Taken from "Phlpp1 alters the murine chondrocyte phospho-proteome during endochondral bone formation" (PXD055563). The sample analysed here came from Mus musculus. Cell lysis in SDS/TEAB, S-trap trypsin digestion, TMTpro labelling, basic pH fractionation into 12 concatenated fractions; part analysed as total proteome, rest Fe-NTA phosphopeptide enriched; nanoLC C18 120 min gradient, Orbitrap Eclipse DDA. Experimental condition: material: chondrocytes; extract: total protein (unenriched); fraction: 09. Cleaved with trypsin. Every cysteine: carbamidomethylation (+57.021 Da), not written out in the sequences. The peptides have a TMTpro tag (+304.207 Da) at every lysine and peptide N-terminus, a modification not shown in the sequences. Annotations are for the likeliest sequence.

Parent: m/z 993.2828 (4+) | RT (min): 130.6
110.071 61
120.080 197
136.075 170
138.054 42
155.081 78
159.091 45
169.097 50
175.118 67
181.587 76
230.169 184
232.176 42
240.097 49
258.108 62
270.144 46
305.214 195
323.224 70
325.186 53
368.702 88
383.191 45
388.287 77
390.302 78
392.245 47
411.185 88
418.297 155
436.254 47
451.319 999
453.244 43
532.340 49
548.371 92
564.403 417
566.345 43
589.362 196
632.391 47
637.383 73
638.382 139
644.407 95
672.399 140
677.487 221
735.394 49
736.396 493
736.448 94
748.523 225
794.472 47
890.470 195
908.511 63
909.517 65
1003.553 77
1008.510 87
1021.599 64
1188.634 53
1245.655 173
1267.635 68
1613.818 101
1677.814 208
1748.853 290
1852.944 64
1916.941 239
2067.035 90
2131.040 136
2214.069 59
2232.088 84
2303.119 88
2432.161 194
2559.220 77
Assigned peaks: 451.319 -> y1; 564.403 -> y2; 677.487 -> y3; 748.523 -> y4; 418.297 -> b1; 532.340 -> b3; 589.362 -> b4; 736.396 -> b5; 890.470 -> b7; 1003.553 -> b8; 1188.634 -> b10; 1245.655 -> b11; 1677.814 -> b15; 1748.853 -> b16; 1916.941 -> b18; 2131.040 -> b20; 2232.088 -> b21; 2303.119 -> b22; 2432.161 -> b23; 672.399 -> b5-CH4SO; 1613.818 -> b15-CH4SO; 1852.944 -> b18-CH4SO; 2067.035 -> b20-CH4SO; 2214.069 -> b21-H2O; 390.302 -> a1; 155.081 -> int PG; 169.097 -> int AP; 240.097 -> int EQ-H2O; 258.108 -> int EQ; 325.186 -> int PGLG; 383.191 -> int PAVD; 453.244 -> int PGLGQ; 136.075 -> immonium Y; 305.214 -> whole tag
Putative peptide: LGGGM[Oxidation]PGLGQGPPTDAPAVDTAEQVYISSLALLK, carrying a sodium ion in place of a proton (+21.982 Da) at an undetermined site (confidence 0.90)
Source protein: 26S proteasome non-ATPase regulatory subunit 14 (Psmd14, O35593)
Species: Mus musculus
Neutral mass: 3969.102 Da